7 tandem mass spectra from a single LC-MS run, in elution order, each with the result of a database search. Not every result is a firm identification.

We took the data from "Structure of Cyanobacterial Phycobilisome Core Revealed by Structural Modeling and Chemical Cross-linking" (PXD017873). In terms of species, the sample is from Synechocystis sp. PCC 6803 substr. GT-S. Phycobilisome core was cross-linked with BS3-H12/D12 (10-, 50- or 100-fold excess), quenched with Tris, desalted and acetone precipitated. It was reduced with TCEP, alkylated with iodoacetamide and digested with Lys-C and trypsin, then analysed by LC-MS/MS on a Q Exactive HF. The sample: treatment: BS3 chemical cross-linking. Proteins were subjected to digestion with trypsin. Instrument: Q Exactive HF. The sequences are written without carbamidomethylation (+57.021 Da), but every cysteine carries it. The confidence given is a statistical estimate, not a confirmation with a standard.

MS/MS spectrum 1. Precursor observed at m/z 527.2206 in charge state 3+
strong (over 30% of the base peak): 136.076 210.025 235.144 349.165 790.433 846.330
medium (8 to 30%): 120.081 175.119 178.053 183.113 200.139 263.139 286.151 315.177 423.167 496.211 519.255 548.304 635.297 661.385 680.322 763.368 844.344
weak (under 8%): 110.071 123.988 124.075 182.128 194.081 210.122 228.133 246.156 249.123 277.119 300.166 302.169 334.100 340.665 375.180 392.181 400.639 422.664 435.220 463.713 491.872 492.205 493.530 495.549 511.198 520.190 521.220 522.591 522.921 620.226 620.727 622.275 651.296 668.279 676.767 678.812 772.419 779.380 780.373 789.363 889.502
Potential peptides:
1) QVLGNDHLMSQER + an iron(III) ion in place of three protons (+52.911 Da) (site open) (unlikely, 35%)
Observed mass: 1578.640 Da
Fragment annotation:
200.139	a2
175.119	y1
763.368	y6
519.255	y4
286.151	y2-18
110.071	immonium H
521.220	p-18(3+)
676.767	y11(2+)
620.226	y10(2+)
228.133	b2
210.122	b2-18

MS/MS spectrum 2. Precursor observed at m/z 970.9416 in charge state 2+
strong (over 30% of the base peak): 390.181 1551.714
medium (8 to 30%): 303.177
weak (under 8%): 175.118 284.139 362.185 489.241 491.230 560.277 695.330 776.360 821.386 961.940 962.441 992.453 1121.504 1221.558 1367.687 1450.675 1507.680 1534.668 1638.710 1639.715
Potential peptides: unidentified
Observed mass: 1939.869 Da

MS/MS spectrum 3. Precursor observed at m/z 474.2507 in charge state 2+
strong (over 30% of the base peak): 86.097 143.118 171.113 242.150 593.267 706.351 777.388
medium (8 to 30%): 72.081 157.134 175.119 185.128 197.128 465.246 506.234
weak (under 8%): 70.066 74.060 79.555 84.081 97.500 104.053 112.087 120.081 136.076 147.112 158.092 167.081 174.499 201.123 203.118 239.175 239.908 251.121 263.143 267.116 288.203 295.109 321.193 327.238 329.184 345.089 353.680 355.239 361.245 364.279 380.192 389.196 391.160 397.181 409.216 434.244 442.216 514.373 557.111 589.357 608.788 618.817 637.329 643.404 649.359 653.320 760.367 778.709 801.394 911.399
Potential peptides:
1) GLALSD(-18.01)SFR (probable, 85%)
Monoisotopic mass: 946.4872 Da
Protein's organism: Synechocystis sp.
Observed mass: 946.487 Da
Residues whose order the peaks leave open: G1-L2, S7-F8
Fragment annotation:
143.118	a2
593.267	y5
171.113	b2
777.388	y7
242.150	b3
706.351	y6
86.097	immonium L/I
157.134	int. LA-28
175.119	y1
465.246	p-18(2+)
506.234	y4
185.128	int. LA
120.081	immonium F
201.123	int. LS
380.192	y7-18(2+)
353.680	y6(2+)
760.367	y7-17
112.087	immonium R-17
409.216	y3
158.092	y1-17
389.196	y7(2+)

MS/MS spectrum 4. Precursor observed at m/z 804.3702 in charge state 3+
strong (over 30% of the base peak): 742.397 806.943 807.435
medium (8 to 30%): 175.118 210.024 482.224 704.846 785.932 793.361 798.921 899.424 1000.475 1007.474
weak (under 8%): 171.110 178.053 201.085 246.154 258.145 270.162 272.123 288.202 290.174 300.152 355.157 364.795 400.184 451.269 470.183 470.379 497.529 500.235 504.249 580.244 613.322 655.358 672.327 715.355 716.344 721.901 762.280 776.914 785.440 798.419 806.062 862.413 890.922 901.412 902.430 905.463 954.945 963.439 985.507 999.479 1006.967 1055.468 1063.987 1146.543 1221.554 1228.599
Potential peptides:
1) NGLNSQGGVSFESNN(+0.98)YPGHYIR (possible, 50%)
2) NGLNSQGGVSFESN(+0.98)NYPGHYIR (unlikely, 35%)
Protein's organism: Synechocystis sp.
Observed mass: 2410.089 Da
Fragment annotation (first sequence):
742.397	y6
899.424	y16(2+)
175.118	y1
1007.474	y18(2+) iso1
1006.967	y18(2+)
1063.987	y19(2+)
963.439	y17(2+)
905.463	y7
954.945	y17-17(2+)
1055.468	y19-17(2+)
1221.554	y10
451.269	y3
288.202	y2

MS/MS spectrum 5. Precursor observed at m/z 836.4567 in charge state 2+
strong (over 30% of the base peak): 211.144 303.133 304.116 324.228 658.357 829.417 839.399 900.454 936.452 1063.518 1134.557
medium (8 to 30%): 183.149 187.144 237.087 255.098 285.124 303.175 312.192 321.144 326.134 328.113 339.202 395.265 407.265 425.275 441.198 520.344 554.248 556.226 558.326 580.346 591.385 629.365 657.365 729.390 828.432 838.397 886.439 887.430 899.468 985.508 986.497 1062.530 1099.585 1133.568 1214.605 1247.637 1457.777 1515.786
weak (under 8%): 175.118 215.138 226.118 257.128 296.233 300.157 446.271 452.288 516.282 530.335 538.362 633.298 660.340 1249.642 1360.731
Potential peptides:
1) TLPLIAYAPVSQ(+0.98)NQR (possible, 45%)
2) TLPLIAYAPVSQN(+0.98)QR (possible, 45%)
3) TLPLIAYAPVSQNQ(+0.98)R (unlikely, 5%)
Protein's organism: Synechocystis sp.
Observed mass: 1670.899 Da
Fragment annotation (first sequence):
829.417	y7
1134.557	y10
1063.518	y9
900.454	y8
324.228	int. LPL
395.265	int. PLIA
1247.637	y11
629.365	int. PLIAYA
729.390	y13(2+)
425.275	b4
187.144	a2
591.385	b6-18
558.326	int. PLIAY
312.192	b3
303.175	y2
1457.777	y13
407.265	b4-18
520.344	b5-18
633.298	y5
175.118	y1
215.138	b2
538.362	b5
1360.731	y12

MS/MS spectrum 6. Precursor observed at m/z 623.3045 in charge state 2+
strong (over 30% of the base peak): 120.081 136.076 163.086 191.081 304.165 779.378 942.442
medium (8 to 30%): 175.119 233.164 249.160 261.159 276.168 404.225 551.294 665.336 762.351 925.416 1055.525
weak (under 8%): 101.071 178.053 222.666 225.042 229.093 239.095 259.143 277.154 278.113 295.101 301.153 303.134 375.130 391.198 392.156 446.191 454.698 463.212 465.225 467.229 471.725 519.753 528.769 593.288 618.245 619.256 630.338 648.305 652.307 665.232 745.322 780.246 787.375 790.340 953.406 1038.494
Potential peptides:
1) (+43.01)-FLYNNFQTR (probable, 85%)
Monoisotopic mass: 1244.5938 Da
Protein's organism: Synechocystis sp.
Observed mass: 1244.594 Da
Residues whose order the peaks leave open: none
Fragment annotation:
191.081	b1
942.442	y7
779.378	y6
163.086	a1
304.165	b2
120.081	immonium F
136.076	immonium Y
665.336	y5
1055.525	y8
551.294	y4
925.416	y7-17
276.168	y2
404.225	y3
175.119	y1
762.351	y6-17
249.160	int. LY-28
278.113	int. YN
471.725	y7(2+)
259.143	y2-17
953.406	b7-17
1038.494	y8-17
648.305	y5-17
277.154	int. LY
463.212	y7-17(2+)
519.753	y8-17(2+)
229.093	int. NN
467.229	b3
391.198	int. LYN
392.156	int. YNN
101.071	immonium Q

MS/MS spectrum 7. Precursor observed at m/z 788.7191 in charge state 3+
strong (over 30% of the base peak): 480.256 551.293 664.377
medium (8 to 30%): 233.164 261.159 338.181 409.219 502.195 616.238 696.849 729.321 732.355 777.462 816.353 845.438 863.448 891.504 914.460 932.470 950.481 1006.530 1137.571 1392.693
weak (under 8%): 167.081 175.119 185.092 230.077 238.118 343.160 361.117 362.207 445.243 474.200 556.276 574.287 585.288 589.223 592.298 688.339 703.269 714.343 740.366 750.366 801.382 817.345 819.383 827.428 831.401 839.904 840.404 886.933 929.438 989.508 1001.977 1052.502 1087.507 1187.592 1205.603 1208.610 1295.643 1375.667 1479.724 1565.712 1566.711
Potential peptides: no peptide assigned
Observed mass: 2363.135 Da